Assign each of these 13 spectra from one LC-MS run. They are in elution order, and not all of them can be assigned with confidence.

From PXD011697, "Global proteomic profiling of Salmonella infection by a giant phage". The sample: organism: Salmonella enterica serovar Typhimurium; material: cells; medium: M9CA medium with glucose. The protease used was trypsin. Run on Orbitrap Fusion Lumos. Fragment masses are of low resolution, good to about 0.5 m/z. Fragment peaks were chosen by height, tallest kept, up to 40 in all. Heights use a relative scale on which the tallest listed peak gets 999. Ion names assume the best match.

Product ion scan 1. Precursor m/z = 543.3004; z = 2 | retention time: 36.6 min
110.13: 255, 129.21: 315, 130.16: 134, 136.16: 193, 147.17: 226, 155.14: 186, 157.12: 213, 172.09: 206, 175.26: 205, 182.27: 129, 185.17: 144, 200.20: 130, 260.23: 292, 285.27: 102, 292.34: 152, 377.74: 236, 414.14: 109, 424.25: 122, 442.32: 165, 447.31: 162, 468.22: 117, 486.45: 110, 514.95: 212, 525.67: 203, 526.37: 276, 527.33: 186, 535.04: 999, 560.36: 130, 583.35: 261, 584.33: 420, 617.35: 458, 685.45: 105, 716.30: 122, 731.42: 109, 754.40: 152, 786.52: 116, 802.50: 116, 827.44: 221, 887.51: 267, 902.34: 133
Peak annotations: 175.26 y1 +R, 486.45 y4 +PTL, 583.35 y5 +P, 292.34 y5++, 200.20 b2 +QA, 157.12 y1-H2O, 468.22 y4-H2O, 172.09 a2
Candidate peptides:
1. QATTTPPTLR (90%)
Precursor mass error: -1.3 ppm

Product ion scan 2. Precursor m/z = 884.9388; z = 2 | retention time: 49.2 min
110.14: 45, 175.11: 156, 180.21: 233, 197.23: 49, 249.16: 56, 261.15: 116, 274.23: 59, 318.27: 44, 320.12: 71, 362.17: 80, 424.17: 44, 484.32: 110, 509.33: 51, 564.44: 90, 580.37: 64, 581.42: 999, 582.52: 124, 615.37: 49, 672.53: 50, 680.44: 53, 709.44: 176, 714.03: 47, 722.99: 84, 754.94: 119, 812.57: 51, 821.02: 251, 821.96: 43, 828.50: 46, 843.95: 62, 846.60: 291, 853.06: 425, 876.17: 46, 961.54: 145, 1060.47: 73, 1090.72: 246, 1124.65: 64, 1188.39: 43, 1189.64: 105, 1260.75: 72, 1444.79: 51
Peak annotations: 175.11 y1 +R, 274.23 y2 +V, 484.32 y4 +PL, 581.42 y5 +P, 709.44 y6 +Q, 846.60 y7 +H, 961.54 y8 +D, 1090.72 y9 +E, 1189.64 y10 +V, 1260.75 y11 +A, 754.94 y13++ +TM[Oxidation], 261.15 b2 +IM[Oxidation], 362.17 b3 +T, 509.33 b4 +M[Oxidation], 580.37 b5 +A, 1060.47 b9, 1188.39 b10 +Q, 564.44 y5-NH3, 876.17 parent-H2O++, 110.14 imm(H), 582.52 y5 isotope
Candidate peptides:
1. IM[Oxidation]TM[Oxidation]AVEDHQPPLVR (99%)
Precursor mass error: -1.0 ppm

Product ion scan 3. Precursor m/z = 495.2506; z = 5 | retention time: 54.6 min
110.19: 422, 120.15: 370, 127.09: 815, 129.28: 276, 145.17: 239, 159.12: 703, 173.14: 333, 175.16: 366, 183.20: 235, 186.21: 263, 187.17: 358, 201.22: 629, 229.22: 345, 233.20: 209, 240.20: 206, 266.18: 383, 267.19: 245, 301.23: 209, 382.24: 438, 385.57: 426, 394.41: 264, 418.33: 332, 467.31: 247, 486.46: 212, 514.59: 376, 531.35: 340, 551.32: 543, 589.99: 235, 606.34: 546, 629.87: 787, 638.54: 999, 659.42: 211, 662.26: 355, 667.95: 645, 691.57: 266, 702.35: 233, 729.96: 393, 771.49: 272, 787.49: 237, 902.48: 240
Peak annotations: 175.16 y1 +R, 418.33 y3 +KD, 531.35 y4 +L, 266.18 y4++, 659.42 y5 +Q, 787.49 y6 +Q, 902.48 y7 +D, 589.99 y9++ +YL, 638.54 y10++ +P, 702.35 y11++ +K, 514.59 y12+++ +H, 606.34 y14+++ +FQ, 667.95 y16+++ +NA, 691.57 y17+++ +A, 173.14 b2 +GD, 145.17 a2, 110.19 imm(H), 120.15 imm(F)
Candidate peptides:
1. GDIDANAFQHKPYLDQQLKDR (50%)
2. GDIDANAFQHKPYLDQQIKDR (50%)
Mass alone cannot separate the I and L versions.

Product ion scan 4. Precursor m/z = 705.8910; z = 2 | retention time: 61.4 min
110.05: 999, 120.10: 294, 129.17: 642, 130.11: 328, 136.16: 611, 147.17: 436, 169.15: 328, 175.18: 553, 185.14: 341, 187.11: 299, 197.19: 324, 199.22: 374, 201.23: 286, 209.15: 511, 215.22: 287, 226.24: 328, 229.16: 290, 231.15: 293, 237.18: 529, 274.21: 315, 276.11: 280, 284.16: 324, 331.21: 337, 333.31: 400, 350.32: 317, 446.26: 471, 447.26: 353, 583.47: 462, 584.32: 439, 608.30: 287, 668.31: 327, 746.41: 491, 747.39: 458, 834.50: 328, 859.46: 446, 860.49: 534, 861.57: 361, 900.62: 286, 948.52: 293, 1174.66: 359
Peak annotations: 147.17 y1 +K, 284.16 y2 +H, 608.30 y5 +PVQ, 834.50 y7 +LL, 948.52 y8 +N, 187.11 b2 +EG, 350.32 b3 +Y, 900.62 b8, 129.17 y1-H2O, 169.15 b2-H2O, 110.05 imm(H), 136.16 imm(Y)
Candidate peptides:
1. EGYINLLPVQHK (99%)
Precursor mass error: +0.5 ppm

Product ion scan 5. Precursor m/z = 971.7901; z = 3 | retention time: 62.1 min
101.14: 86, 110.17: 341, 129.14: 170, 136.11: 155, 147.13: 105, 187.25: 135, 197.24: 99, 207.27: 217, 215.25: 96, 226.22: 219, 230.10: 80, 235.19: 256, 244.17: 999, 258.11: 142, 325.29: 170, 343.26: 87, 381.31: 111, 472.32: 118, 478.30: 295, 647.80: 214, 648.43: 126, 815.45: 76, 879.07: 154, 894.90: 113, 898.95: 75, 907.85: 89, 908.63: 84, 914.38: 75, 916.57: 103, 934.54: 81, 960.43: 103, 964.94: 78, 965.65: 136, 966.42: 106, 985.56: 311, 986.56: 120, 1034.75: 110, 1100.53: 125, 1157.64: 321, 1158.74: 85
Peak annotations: 147.13 y1 +K, 244.17 y2 +P, 381.31 y3 +H, 478.30 y4 +P, 815.45 y7 +SSY, 985.56 y9 +GL, 647.80 y12++ +HGN, 215.25 b2 +LT, 907.85 b15++, 964.94 b16++ +N, 129.14 y1-H2O, 226.22 y2-H2O, 197.24 b2-H2O, 898.95 b15-H2O++, 187.25 a2, 110.17 imm(H), 136.11 imm(Y), 986.56 y9 isotope
Candidate peptides:
1. LTEEQMDNFRQEVHGNGLSSYPHPK (90%)
Precursor mass error: -0.9 ppm

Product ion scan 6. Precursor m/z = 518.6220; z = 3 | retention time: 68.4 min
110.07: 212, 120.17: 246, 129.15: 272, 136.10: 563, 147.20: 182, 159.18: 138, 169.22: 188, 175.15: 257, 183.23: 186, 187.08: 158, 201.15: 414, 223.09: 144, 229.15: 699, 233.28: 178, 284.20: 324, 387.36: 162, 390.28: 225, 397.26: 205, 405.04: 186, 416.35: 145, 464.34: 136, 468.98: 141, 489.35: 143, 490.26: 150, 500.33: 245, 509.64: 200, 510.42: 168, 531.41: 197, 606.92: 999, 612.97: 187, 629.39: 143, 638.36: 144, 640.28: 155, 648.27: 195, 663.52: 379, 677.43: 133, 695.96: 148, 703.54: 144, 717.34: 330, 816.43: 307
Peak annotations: 147.20 y1 +K, 416.35 y3 +RL, 531.41 y4 +D, 717.34 y6 +AD, 816.43 y7 +V, 606.92 y11++, 663.52 y12++ +I, 229.15 b2 +VE, 648.27 b12++, 129.15 y1-H2O, 629.39 y5-NH3, 201.15 a2
Candidate peptides:
1. VEIPADIVADDRLK (99%)
Precursor mass error: -1.2 ppm

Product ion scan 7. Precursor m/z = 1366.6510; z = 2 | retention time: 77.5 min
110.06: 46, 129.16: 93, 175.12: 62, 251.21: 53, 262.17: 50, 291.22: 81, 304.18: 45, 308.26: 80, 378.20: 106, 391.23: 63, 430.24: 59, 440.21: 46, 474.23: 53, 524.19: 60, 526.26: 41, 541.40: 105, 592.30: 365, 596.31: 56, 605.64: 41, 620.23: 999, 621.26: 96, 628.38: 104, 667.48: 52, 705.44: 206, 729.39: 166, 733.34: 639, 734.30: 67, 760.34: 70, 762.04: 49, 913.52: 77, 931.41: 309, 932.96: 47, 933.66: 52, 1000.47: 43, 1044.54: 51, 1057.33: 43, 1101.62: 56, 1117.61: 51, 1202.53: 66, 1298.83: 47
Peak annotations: 291.22 y3 +GSK, 378.20 y4 +S, 541.40 y5 +Y, 628.38 y6 +S, 729.39 y7 +T, 1101.62 y11, 1202.53 y12 +T, 1000.47 y20++, 620.23 b6, 733.34 b7 +L, 129.16 y1-H2O, 524.19 y5-NH3, 592.30 a6, 705.44 a7, 931.41 y9 or b9, 110.06 imm(H), 621.26 b6 isotope, 734.30 b7 isotope
Candidate peptides:
1. [Gln->pyro-Glu]-QAQDGHLPTLNLTASTGISDTSYSGSK (90%)
Precursor mass error: -2.3 ppm

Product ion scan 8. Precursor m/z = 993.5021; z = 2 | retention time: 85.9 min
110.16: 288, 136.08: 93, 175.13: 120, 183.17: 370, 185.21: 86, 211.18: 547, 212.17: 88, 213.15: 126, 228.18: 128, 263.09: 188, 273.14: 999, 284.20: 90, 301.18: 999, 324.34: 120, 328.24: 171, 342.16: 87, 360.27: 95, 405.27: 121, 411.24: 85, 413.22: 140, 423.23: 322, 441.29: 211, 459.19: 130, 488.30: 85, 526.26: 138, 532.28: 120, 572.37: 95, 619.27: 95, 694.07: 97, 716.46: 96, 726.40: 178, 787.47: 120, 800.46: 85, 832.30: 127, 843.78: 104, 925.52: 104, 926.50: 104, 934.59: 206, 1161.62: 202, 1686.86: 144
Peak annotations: 175.13 y1 +R, 459.19 y4 +NAV, 925.52 y8, 211.18 b2 +LP, 324.34 b3 +I, 328.24 y3-NH3, 441.29 y4-H2O, 183.17 a2, 136.08 imm(Y)
Candidate peptides:
1. LPIPDPEGELGYVM[Oxidation]NAVR (90%)
Precursor mass error: -1.6 ppm

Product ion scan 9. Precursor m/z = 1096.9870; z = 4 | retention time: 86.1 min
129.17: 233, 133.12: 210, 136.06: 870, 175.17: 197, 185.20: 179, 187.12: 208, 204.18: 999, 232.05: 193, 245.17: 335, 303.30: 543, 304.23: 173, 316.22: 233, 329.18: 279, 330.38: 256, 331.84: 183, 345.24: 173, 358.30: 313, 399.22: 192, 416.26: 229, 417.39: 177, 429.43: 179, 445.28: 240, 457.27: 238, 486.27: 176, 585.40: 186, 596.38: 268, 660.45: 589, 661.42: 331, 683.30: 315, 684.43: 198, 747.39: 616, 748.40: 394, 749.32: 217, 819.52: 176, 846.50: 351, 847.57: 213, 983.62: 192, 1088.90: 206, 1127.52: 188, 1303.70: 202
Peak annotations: 204.18 y2 +GK, 303.30 y3 +V, 416.26 y4 +I, 660.45 y6 +PM[Oxidation], 747.39 y7 +S, 846.50 y8 +V, 187.12 b2 +VS, 129.17 y1-H2O, 399.22 y4-NH3, 585.40 b6-H2O, 136.06 imm(Y), 661.42 y6 isotope, 847.57 y8 isotope
Candidate peptides:
1. VSIDTSSLQYENDDLM[Oxidation]RPDFNNDDYAIAC[Carbamidomethyl]C[Carbamidomethyl]VSPM[Oxidation]IVGK (60%)

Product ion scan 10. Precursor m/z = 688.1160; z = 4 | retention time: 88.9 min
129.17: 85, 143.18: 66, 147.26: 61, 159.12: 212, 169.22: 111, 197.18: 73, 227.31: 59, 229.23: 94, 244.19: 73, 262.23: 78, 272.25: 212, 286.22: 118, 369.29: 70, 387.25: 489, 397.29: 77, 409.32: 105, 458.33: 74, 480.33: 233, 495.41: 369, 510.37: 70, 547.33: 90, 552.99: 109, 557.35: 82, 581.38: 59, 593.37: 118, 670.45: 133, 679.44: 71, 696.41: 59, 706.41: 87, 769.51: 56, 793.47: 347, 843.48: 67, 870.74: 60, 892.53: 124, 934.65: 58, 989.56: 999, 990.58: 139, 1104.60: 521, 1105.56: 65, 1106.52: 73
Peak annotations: 147.26 y1 +K, 1106.52 y10, 934.65 y18++, 1104.60 y22++, 244.19 b2 +EN, 129.17 y1-H2O, 387.25 y3-H2O, 793.47 b8-H2O
Candidate peptides:
1. ENIIAAAQAGASGYVVKPFTAATLEEK (60%)

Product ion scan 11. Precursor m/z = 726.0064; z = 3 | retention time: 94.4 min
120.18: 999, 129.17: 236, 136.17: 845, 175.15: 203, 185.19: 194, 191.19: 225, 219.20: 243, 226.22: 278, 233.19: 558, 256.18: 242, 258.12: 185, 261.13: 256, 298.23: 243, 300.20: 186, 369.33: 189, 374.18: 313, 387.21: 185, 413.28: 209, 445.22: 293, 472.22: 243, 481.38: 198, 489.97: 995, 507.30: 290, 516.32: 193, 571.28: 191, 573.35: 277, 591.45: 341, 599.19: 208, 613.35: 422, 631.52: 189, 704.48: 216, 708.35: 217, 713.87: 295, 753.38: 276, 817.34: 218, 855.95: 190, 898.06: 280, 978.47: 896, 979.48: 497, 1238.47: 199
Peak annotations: 507.30 y4, 753.38 y6 +MD, 978.47 y8 +PQ, 489.97 y8++, 571.28 y9++ +Y, 1238.47 y10 +P, 704.48 b7, 129.17 y1-H2O, 374.18 b3-H2O, 445.22 b4-H2O, 516.32 b5-H2O, 573.35 b6-H2O, 120.18 imm(F), 136.17 imm(Y), 979.48 y8 isotope
Candidate peptides:
1. EFDAAGISFPYPQMDVNFK (90%)
Precursor mass error: -0.4 ppm

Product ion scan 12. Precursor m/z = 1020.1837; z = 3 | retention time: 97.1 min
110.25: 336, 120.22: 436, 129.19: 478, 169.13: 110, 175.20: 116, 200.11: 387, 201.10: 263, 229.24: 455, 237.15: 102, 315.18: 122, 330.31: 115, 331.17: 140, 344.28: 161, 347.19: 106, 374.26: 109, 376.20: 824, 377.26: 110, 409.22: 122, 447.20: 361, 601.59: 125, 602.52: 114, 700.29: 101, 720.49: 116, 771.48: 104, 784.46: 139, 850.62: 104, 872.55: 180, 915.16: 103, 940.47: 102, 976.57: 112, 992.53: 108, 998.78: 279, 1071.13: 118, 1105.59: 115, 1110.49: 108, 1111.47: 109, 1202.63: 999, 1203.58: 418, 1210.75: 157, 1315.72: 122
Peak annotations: 175.20 y1 +R, 409.22 y3 +SF, 992.53 y8, 1105.59 y9 +L, 1202.63 y10 +P, 1315.72 y11 +L, 1071.13 y18++, 229.24 b2 +DL, 376.20 b3 +F, 447.20 b4 +A, 771.48 b7 +KPV, 872.55 b15++, 110.25 imm(H), 120.22 imm(F), 377.26 b3 isotope, 1203.58 y10 isotope
Candidate peptides:
1. DLFAKPVM[Oxidation]PEM[Oxidation]TDVHLPLNLNIESFR (90%)
Precursor mass error: -0.4 ppm

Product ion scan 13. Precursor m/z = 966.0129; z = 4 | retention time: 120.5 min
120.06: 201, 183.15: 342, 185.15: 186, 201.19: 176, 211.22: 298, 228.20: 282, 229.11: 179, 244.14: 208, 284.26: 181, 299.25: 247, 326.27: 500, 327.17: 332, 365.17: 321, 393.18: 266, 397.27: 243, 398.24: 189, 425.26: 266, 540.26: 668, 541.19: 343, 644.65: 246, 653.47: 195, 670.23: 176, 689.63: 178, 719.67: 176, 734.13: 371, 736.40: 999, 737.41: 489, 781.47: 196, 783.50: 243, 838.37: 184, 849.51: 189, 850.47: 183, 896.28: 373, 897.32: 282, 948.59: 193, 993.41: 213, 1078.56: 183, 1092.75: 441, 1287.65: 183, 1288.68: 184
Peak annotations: 736.40 y6, 849.51 y7 +I, 425.26 y7++, 948.59 y8 +V, 644.65 y11++ +PIE, 1078.56 y30+++, 734.13 b15++, 783.50 b16++ +V, 393.18 b4-H2O, 540.26 b5-H2O, 781.47 b8-H2O, 993.41 b20-H2O++, 1287.65 y11 or b25++, 120.06 imm(F), 737.41 y6 isotope
Candidate peptides:
1. EPALFAGLDHATGDAVIPIDVDLQDPIEVIPHLIEK (60%)